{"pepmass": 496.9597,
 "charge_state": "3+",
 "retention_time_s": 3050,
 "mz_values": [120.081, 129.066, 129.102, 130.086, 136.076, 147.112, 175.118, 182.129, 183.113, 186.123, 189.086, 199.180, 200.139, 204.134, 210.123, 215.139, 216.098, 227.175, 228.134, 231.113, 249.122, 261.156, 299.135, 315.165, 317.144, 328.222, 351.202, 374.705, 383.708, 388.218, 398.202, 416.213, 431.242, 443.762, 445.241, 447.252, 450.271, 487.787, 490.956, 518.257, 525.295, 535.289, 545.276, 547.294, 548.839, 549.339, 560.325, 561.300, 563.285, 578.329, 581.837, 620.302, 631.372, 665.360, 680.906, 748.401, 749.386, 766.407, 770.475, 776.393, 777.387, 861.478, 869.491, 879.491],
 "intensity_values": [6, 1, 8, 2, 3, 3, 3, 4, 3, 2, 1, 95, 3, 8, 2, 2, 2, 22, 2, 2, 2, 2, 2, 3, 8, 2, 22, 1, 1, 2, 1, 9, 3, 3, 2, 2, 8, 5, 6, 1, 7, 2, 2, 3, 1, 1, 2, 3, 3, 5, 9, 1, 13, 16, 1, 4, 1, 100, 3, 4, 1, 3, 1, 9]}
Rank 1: QVVLYSIRNQLR
Probability correct: 90%
Elemental formula: C66H113N21O18; Monoisotopic mass: 1487.8572 Da; Mass error: +0.0 ppm; Source protein: Protein FAM91A1 (Fam91a1, Q3UVG3); Location: 36-47; Precursor neutral mass: 1487.857 Da
Fragment annotation: immonium Y = 136.076, y1 = 175.118, a2 = 200.139, b2-H2O = 210.123, b2 = 228.134, y7++ = 443.762, precursor-H2O+++ = 490.956, y8++ = 525.295, y9++ = 581.837, y10++ = 631.372, y11++ = 680.906, y7-NH3 = 869.491
Probable second peptide in the scan: LITSQVFGK (2+, m/z 496.79): y1 = 147.112, y2 = 204.134, b2 = 227.175, b3 = 328.222, y3 = 351.202, y4 = 450.271, y5 = 578.329, y6 = 665.360, y7 = 766.407, y8 = 879.491

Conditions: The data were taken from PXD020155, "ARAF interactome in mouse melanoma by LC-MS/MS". The analysed material came from Mus musculus. Sample details: strain: NRAS-mutated mouse melanoma cells; material: cultured melanoma cells; medium: HAM F-12 with 10% fetal bovine serum; extract: anti-ARAF immunoprecipitation, on-bead tryptic digest. Proteolysis was carried out with trypsin. Mass spectrometer: Q Exactive HF-X. Fragmentation method: HCD.